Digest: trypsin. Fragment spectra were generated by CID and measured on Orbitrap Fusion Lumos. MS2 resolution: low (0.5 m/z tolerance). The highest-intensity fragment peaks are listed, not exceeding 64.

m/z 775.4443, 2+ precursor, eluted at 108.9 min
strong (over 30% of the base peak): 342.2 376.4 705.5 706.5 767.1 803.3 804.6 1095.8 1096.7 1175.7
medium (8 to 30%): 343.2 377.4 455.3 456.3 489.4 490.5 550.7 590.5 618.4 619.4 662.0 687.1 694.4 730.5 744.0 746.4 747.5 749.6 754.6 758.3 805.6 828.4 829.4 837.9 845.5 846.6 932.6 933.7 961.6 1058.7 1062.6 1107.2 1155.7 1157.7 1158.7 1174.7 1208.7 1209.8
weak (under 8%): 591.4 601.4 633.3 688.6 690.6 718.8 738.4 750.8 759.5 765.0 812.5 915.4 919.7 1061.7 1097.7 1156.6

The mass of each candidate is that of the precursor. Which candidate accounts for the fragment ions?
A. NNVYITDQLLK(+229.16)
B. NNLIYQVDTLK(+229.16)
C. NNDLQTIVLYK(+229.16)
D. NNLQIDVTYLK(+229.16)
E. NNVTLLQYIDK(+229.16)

The answer is NNLIYQVDTLK(+229.16), option B. Per candidate, the matched b and y ions number 8 for A, 16 for B, 3 for C, 7 for D and 4 for E.

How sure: confident, 99%
Peak annotations: 376.4 (y1); 489.4 (y2); 590.5 (y3); 705.5 (y4); 804.6 (y5); 932.6 (y6); 1095.8 (y7); 1208.7 (y8); 718.8 (y10^2+); 342.2 (b3); 455.3 (b4); 618.4 (b5); 746.4 (b6); 845.5 (b7); 1061.7 (b9); 1174.7 (b10); 688.6 (y4-NH3); 601.4 (b5-NH3); 828.4 (b7-NH3); 1157.7 (b10-NH3); 377.4 (y1 isotope); 591.4 (y3 isotope); 1158.7 (b10-NH3 isotope)